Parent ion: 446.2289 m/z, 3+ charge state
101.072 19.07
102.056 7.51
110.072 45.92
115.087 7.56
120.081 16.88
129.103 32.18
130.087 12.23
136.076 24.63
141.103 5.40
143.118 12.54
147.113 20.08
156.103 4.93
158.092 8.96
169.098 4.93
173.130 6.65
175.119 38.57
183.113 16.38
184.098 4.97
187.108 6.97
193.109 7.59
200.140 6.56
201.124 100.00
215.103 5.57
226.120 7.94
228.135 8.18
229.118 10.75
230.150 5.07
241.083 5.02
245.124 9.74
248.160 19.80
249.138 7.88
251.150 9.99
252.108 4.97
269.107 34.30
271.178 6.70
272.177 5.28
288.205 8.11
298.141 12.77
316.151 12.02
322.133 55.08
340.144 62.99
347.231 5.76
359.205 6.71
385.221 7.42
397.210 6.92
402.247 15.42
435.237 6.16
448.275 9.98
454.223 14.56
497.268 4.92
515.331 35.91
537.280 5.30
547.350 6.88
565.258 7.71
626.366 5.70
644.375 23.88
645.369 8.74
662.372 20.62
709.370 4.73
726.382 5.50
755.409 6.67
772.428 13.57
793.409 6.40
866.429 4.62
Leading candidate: HMAPQQELNIR, very high
Monoisotopic mass: 1335.6718 Da
Backbone bonds with an ion: 8 of 10
From protein: Small ribosomal subunit protein bS21m (mrp21, Q7SAJ1)
Protein positions: 145-155
Protein's organism: Neurospora crassa
Order not shown by the fragments: H1-M2, P4-Q5
Peaks accounted for: imm. Q 101.072 | imm. E 102.056 | imm. H 110.072 | internal AP-CO 141.103 | y1-NH3 158.092 | internal AP 169.098 | y1 175.119 | internal LN-CO 200.140 | internal PQ 226.120 | internal LN 228.135 | b2 269.107 | y2-NH3 271.178 | y2 288.205 | b3-H2O 322.133 | b3 340.144 | y3-NH3 385.221 | y3 402.247 | y4 515.331 | b5 565.258 | y5-H2O 626.366 | y5 644.375 | y6-NH3 755.409 | y6 772.428

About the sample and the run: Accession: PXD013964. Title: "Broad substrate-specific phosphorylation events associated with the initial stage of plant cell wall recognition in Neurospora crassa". Derived from Neurospora crassa. Experimental condition: strain: FGSC 2489; genotype: wild type; medium: Vogel's salts, pre-grown on 2% sucrose; treatment: D-galacturonic acid + L-rhamnose; dose: 1 mM each; time: 2 minute. Digest: trypsin. The spectra were recorded on Q Exactive.